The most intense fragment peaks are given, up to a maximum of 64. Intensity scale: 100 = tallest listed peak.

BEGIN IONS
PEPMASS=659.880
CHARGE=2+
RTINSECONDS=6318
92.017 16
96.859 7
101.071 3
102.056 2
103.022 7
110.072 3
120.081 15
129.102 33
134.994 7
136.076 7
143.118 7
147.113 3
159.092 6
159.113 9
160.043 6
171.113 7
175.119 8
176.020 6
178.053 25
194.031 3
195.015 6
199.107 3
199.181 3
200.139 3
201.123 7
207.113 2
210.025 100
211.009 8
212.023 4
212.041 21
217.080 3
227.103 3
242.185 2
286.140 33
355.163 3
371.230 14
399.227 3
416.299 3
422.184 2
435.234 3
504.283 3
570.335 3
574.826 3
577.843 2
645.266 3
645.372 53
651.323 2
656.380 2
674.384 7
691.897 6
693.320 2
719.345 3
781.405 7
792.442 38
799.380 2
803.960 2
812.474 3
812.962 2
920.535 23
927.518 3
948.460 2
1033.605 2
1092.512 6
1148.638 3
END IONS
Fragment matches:
  645.372 y5
  792.442 y6
  286.140 b3
  920.535 y7
  120.081 Imm-F
  371.230 a4
  175.119 y1
  143.118 a2
  136.076 Imm-Y
  674.384 b6
  171.113 b2
  399.227 b4
  574.826 y9^2+
  504.283 int. DIKF
  435.234 y3
  1148.638 y9
  1033.605 y8
  656.380 b6-H2O
Potential peptides:
1. VADIKFPLPYR: 0.99
Calculated mass: 1317.7445 Da
Share of listed intensity explained: 39%
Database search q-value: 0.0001
Observed mass: 1317.745 Da
Order taken from the database: V1-A2, P7-L8, P9-Y10

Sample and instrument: The sample was obtained from Arabidopsis thaliana. The sample: strain: Col-0; material: flower buds. Protein digestion was performed with trypsin. Data were collected on Q Exactive.